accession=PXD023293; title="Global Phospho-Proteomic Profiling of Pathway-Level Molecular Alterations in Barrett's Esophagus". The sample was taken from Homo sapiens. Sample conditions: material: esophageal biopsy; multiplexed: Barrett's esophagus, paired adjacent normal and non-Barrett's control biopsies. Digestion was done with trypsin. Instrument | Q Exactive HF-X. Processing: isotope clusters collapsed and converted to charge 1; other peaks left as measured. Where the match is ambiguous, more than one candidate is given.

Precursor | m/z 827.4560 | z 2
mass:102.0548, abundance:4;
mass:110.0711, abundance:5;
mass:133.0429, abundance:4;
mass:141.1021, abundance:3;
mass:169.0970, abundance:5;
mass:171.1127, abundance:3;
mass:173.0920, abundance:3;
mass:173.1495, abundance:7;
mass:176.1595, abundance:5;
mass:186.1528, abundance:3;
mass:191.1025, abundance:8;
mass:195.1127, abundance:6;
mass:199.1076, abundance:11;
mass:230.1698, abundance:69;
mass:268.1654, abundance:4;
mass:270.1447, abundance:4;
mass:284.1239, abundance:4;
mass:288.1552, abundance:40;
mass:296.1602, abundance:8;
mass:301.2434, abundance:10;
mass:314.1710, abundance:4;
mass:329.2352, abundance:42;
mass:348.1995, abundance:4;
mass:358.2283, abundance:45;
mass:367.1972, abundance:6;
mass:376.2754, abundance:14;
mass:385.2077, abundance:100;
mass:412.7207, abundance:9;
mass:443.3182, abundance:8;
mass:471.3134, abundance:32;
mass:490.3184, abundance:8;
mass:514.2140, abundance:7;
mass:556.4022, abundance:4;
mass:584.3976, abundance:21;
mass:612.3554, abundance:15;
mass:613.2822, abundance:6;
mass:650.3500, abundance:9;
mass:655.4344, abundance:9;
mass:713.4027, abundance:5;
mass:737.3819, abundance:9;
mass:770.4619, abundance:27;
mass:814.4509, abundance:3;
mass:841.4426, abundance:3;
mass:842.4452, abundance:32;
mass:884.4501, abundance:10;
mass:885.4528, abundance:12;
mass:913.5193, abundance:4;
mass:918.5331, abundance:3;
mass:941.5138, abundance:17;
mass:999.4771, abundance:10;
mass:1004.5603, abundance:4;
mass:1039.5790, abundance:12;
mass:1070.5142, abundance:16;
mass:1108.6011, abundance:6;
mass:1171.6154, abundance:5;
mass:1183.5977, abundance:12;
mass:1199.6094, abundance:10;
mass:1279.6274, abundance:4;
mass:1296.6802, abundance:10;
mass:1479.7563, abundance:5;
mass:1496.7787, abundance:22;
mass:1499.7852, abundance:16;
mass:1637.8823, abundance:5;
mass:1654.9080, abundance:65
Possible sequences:
* [+229.1629]-QLLADFSC[+57.0215]NK[+229.1629]	0.99
Molecular formula: C67[13C]8H122N16[15N]2O21S | Calculated monoisotopic mass: 1652.8962 Da | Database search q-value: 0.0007 | Source protein: Protein-glutamine gamma-glutamyltransferase E (TGM3, Q08188) | Residues: 670-679 | Precursor neutral mass: 1652.897 Da | Residues whose order the peaks leave open: none
Identified fragments: 376.28: y1+, 490.32: y2+, 650.35: y3+, 737.38: y4+, 884.45: y5+, 999.48: y6+, 1070.51: y7+, 1183.60: y8+, 1296.68: y9+, 358.23: b1+, 471.31: b2+, 584.40: b3+, 655.43: b4+, 770.46: b5+, 1004.56: b7+, 443.32: a2+, 556.40: a3+, 133.04: C(cam) immonium, 230.17: cleaved tag